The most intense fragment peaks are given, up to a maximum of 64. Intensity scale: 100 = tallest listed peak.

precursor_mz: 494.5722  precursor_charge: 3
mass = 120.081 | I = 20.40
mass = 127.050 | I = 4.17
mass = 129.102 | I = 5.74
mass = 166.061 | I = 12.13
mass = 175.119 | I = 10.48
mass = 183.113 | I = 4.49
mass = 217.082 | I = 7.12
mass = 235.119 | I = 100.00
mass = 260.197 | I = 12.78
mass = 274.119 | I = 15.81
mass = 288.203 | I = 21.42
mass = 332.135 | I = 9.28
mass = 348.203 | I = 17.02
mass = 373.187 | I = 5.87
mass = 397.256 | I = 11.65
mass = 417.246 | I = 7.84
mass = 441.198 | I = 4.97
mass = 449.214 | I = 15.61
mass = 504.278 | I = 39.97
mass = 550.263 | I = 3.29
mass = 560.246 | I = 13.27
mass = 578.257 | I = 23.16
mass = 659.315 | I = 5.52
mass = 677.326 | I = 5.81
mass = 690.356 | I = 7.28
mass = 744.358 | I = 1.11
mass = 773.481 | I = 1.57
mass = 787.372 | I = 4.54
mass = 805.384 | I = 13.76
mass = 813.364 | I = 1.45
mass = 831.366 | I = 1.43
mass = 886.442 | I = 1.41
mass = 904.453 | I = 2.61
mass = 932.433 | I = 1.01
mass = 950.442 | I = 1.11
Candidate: HPDVEVD[Dehydrated]GFSELR
Match confidence: 55%
Observed mass: 1480.695 Da
Matched peaks: {"175.119": "y1", "288.203": "y2", "417.246": "y3", "504.278": "y4", "805.384": "y7", "904.453": "y8", "235.119": "b2", "449.214": "b4", "578.257": "b5", "677.326": "b6", "831.366": "b8", "690.356": "y6-H2O", "787.372": "y7-H2O", "886.442": "y8-H2O", "332.135": "b3-H2O", "560.246": "b5-H2O", "659.315": "b6-H2O", "550.263": "a5", "217.082": "internal SE", "441.198": "internal PDVE", "120.081": "Imm-F"}

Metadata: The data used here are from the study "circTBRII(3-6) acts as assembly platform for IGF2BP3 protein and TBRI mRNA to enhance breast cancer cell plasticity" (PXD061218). The biological material was derived from Homo sapiens. Sample conditions: strain: MDA-MB-231; material: cell lysate; extract: RNA pull-down with biotinylated antisense probe, on-bead tryptic digest. Digest: trypsin. Which instrument and fragmentation? Orbitrap Exploris 480 and HCD.